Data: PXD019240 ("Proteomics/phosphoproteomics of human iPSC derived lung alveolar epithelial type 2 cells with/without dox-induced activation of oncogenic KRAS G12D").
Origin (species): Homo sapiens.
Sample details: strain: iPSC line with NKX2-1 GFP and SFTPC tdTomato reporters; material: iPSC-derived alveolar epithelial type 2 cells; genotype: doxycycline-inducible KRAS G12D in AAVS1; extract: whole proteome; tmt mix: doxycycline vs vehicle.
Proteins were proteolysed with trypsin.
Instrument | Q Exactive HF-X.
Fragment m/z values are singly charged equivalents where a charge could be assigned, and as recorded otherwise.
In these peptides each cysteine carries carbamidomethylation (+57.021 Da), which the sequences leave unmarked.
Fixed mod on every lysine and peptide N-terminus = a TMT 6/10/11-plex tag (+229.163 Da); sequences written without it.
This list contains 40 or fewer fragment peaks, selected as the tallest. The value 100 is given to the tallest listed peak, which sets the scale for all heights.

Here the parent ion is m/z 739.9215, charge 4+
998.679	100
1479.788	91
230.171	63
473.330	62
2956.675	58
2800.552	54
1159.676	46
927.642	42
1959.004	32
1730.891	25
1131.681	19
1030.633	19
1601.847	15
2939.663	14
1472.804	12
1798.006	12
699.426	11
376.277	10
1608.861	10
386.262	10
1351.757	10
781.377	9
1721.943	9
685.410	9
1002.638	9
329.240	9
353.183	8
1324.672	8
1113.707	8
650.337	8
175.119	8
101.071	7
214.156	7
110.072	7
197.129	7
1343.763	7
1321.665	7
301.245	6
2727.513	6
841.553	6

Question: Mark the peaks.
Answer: 376.277 y1 +K, 473.330 y2 +P, 927.642 y4 +PK, 998.679 y5 +A, 1113.707 y6 +D, 1798.006 y12, 329.240 b1 +V, 1030.633 b5, 1159.676 b6 +E, 1343.763 b8 +PS, 1472.804 b9 +E, 1601.847 b10 +E, 1730.891 b11 +E, 1959.004 b13 +ID, 301.245 a1, 1002.638 a5, 1131.681 a6, 2956.675 p, 230.171 tag ion

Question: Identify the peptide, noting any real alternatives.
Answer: VTKNEEPSEEEIDAPKPK, almost certain

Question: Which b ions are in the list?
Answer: b1, b5, b6, b8, b9, b10, b11 and b13.